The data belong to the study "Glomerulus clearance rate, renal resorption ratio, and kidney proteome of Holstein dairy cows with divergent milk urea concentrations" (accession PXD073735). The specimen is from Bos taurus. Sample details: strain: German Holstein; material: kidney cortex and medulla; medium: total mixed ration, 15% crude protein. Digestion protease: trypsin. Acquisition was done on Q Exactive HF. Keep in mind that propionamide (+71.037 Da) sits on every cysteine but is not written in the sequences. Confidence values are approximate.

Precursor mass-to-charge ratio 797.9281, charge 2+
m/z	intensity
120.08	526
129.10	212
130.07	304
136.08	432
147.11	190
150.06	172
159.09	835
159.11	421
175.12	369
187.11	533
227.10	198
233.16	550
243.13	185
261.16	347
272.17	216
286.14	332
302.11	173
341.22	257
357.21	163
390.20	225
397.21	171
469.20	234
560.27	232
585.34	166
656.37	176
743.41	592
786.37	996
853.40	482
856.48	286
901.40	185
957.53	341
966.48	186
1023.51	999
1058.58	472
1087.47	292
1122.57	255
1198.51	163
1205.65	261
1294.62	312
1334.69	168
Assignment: FLEFTTLSAAELPR (firm, 99%)
Molecular formula: C74H115N17O22
Theoretical neutral mass: 1593.8403 Da
Intensity explained: 35%
From protein: Raftlin, lipid raft linker 1 (RFTN1, A0AAA9T9U8)
Location: 105-118
Species: Bos taurus
Order not fixed by the main ion series: F1-L2, A10-L12
Labelled peaks:
120.08	526	imm. F
129.10	212	?
130.07	304	?
136.08	432	?
147.11	190	?
150.06	172	?
159.09	835	?
159.11	421	?
175.12	369	y1
187.11	533	?
227.10	198	?
233.16	550	a2
243.13	185	?
261.16	347	b2
272.17	216	y2
286.14	332	?
302.11	173	?
341.22	257	?
357.21	163	?
390.20	225	b3
397.21	171	?
469.20	234	?
560.27	232	?
585.34	166	y5
656.37	176	y6
743.41	592	y7
786.37	996	?
853.40	482	?
856.48	286	y8
901.40	185	?
957.53	341	y9
966.48	186	?
1023.51	999	?
1058.58	472	y10
1087.47	292	?
1122.57	255	?
1198.51	163	?
1205.65	261	y11
1294.62	312	?
1334.69	168	y12
Probable second peptide in the scan: SVLGDVGITEVFSDR, 2+, precursor 797.41. Ions: 187.11 -> b2; 357.21 -> b4; 853.40 -> y7; 966.48 -> y8; 1023.51 -> y9; 1122.57 -> y10; 1294.62 -> y12